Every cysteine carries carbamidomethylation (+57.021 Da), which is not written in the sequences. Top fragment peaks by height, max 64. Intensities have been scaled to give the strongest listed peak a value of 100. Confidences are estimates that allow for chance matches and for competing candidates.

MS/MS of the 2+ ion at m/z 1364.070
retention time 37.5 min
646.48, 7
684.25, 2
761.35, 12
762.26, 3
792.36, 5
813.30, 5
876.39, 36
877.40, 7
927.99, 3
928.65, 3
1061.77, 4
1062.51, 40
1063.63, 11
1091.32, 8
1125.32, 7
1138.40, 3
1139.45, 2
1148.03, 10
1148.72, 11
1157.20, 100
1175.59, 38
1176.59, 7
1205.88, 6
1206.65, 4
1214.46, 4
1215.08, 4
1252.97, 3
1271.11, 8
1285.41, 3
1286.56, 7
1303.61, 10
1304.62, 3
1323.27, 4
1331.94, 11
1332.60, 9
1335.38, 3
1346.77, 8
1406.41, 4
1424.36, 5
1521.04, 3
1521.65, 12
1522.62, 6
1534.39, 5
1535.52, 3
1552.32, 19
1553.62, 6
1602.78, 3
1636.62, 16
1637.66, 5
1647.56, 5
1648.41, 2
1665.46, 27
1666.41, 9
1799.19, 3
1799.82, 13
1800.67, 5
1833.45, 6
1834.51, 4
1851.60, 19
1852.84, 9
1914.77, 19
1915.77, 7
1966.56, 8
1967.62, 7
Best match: ADLDPTAEDYDM[+15.9949]AQLWDDNEDIR 99%
Modified residues: oxidation on M12 | Monoisotopic mass: 2726.1290 Da | Explained intensity: 79% | Bonds covered: 14 of 22
Assignments:
646.48, 7 <y5>
684.25, 2 <b7>
761.35, 12 <y6>
762.26, 3 <y6 isotope>
792.36, 5 <unassigned>
813.30, 5 <b8>
876.39, 36 <y7>
877.40, 7 <y7 isotope>
927.99, 3 <unassigned>
928.65, 3 <unassigned>
1061.77, 4 <unassigned>
1062.51, 40 <y8>
1063.63, 11 <y8 isotope>
1091.32, 8 <b10>
1125.32, 7 <unassigned>
1138.40, 3 <unassigned>
1139.45, 2 <unassigned>
1148.03, 10 <y19-H2O++>
1148.72, 11 <unassigned>
1157.20, 100 <y19++>
1175.59, 38 <y9>
1176.59, 7 <y9 isotope>
1205.88, 6 <unassigned>
1206.65, 4 <unassigned>
1214.46, 4 <y20++>
1215.08, 4 <unassigned>
1252.97, 3 <unassigned>
1271.11, 8 <y21++>
1285.41, 3 <unassigned>
1286.56, 7 <y10-NH3>
1303.61, 10 <y10>
1304.62, 3 <y10 isotope>
1323.27, 4 <unassigned>
1331.94, 11 <unassigned>
1332.60, 9 <unassigned>
1335.38, 3 <b12-H2O>
1346.77, 8 <unassigned>
1406.41, 4 <b13-H2O>
1424.36, 5 <b13>
1521.04, 3 <unassigned>
1521.65, 12 <y12>
1522.62, 6 <y12 isotope>
1534.39, 5 <unassigned>
1535.52, 3 <unassigned>
1552.32, 19 <b14>
1553.62, 6 <unassigned>
1602.78, 3 <unassigned>
1636.62, 16 <y13>
1637.66, 5 <unassigned>
1647.56, 5 <b15-H2O>
1648.41, 2 <b15-H2O isotope>
1665.46, 27 <b15>
1666.41, 9 <b15 isotope>
1799.19, 3 <unassigned>
1799.82, 13 <y14>
1800.67, 5 <y14 isotope>
1833.45, 6 <unassigned>
1834.51, 4 <unassigned>
1851.60, 19 <b16>
1852.84, 9 <unassigned>
1914.77, 19 <y15>
1915.77, 7 <y15 isotope>
1966.56, 8 <b17>
1967.62, 7 <b17 isotope>

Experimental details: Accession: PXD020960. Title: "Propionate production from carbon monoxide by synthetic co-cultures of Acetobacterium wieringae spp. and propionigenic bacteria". Species listed for the study: Acetobacterium wieringae and Anaerotignum neopropionicum DSM 3847. Proteins were subjected to digestion with trypsin. Instrument = LTQ Orbitrap; fragmentation = CID. MS2 resolution: low (0.5 m/z tolerance).